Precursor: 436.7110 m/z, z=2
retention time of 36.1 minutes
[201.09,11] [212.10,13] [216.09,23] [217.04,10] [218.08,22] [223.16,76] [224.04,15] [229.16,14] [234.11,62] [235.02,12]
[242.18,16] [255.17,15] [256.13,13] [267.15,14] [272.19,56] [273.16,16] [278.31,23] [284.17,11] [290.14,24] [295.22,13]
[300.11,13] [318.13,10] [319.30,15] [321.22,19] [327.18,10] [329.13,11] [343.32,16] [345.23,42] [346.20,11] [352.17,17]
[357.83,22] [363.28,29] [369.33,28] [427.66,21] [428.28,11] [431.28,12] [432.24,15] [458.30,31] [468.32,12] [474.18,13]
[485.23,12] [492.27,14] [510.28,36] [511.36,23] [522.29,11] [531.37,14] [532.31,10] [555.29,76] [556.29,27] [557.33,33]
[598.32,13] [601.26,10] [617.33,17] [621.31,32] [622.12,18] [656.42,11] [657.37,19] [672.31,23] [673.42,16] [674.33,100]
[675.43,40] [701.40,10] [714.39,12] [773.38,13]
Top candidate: QSFFESK, probability 85%; other, probability 15%
Mods: none
Formula: C40H57N9O13
Share of listed intensity explained: 20%
Backbone bonds with an ion: 3 of 6
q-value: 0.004
Protein match: (thale cress) hypothetical protein (AXX17_At1g48980, A0A178W6Q7)
Taxon: Arabidopsis thaliana
Termini: one end was not made by the enzyme
Marked peaks: [(234.11, "y2+"), (510.28, "y4+"), (657.37, "y5+"), (216.09, "b2+"), (345.23, "b3-H2O+"), (621.31, "b5-H2O+"), (363.28, "y3+ or b3+"), (492.27, "b4-H2O+ or y4-H2O+"), (427.66, "prec-H2O++")]

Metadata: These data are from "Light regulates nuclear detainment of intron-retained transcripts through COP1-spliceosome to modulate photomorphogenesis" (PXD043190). Sample from Arabidopsis thaliana. Sample conditions: genotype: DCS5 overexpression (YFP tag); treatment: immunoprecipitation bait DCS5 (YFP tag). Peptides were produced with trypsin as the protease. How were the spectra acquired? On Orbitrap Fusion, using HCD. Fragment m/z values are accurate only to about 0.5.